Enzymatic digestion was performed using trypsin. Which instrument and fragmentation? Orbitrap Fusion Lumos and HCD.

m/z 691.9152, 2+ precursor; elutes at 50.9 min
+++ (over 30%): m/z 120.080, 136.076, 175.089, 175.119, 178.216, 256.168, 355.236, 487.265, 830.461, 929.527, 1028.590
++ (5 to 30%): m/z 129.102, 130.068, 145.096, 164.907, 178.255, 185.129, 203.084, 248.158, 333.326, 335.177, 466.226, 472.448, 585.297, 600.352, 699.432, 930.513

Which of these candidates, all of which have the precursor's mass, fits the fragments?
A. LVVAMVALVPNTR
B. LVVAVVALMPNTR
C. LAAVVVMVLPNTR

Answer C: LAAVVVMVLPNTR.

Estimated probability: 99%
Marked peaks: 175.12: y1 | 487.27: y4 | 600.35: y5 | 830.46: y7 | 929.53: y8 | 1028.59: y9 | 185.13: b2 | 256.17: b3 | 355.24: b4